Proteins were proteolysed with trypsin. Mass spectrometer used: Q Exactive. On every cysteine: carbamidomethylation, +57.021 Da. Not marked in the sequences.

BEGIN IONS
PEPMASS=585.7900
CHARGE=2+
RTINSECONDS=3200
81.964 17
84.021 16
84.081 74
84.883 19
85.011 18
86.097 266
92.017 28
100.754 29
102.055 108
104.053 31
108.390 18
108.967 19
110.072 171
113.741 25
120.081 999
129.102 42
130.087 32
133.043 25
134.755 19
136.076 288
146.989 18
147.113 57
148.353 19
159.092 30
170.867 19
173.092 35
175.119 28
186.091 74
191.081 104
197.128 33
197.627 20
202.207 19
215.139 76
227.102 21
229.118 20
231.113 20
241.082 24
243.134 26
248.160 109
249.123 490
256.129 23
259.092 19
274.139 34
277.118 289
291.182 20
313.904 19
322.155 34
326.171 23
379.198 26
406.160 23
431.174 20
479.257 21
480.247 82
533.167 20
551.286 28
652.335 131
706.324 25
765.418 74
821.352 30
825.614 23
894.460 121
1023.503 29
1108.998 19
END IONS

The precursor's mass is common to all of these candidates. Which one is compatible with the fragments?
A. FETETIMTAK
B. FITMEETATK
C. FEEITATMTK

FEEITATMTK (C). The number of matched b and y ions is 4 for A, 3 for B and 11 for C.

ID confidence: very strong
Interpreted peaks:
147.113	y1
248.160	y2
379.198	y3
480.247	y4
551.286	y5
652.335	y6
765.418	y7
894.460	y8
1023.503	y9
277.118	b2
406.160	b3
129.102	y1-18
130.087	y1-17
249.123	a2
173.092	TA internal
197.128	IT-18 internal
215.139	IT internal
241.082	EE-18 internal
243.134	EI internal
256.129	TAT-18 internal
259.092	EE internal
274.139	TAT internal
84.081	imm(K-17)
86.097	imm(L/I)
102.055	imm(E)
104.053	imm(M)
120.081	imm(F)